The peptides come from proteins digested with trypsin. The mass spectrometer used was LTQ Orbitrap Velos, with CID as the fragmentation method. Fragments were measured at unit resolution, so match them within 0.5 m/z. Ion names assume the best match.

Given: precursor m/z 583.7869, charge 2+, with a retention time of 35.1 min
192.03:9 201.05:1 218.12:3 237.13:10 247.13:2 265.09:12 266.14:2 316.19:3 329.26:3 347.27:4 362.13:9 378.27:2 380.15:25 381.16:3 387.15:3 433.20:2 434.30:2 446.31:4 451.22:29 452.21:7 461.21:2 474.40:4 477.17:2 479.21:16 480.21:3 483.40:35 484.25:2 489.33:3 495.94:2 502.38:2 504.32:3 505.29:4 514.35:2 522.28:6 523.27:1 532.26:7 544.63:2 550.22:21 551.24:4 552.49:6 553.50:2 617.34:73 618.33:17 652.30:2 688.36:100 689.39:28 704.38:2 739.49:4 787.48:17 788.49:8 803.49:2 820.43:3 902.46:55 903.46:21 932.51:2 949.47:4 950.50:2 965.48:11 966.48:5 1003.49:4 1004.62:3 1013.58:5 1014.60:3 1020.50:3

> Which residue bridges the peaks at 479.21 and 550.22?
The spacing comes out at 71.01. That corresponds to alanine (A), residue mass 71.04.

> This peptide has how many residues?
11 residues in total.

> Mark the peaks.
y2 at 218.12; a2 at 237.13; b2-H2O at 247.13; b2 at 265.09; y3-H2O at 329.26; y3 at 347.27; b3-H2O at 362.13; b3 at 380.15; b3 iso1 at 381.16; y4 at 446.31; a4 at 451.22; b4-H2O at 461.21; b4 at 479.21; b4 iso1 at 480.21; y10 2+ at 502.38; a5 at 522.28; b5-H2O at 532.26; b5 at 550.22; b5 iso1 at 551.24; y6 at 617.34; y6 iso1 at 618.33; y7 at 688.36; y7 iso1 at 689.39; y8 at 787.48; y8 iso1 at 788.49; b8 at 820.43; y9 at 902.46; y9 iso1 at 903.46; b9-NH3 at 932.51; b9 at 949.47; b9 iso1 at 950.50; b10 at 1020.50

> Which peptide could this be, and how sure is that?
1) YTDVAGNVEAK (prob. 99%)

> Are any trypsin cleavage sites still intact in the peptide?
None present.

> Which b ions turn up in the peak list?
b2, b3, b4, b5, b8, b9 and b10.

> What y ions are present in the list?
y2, y3, y4, y6, y7, y8, y9 and y10.

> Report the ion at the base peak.
The peak at m/z 688.36 is assigned to y7, which represents the last 7 residues (AGNVEAK), charge 1+.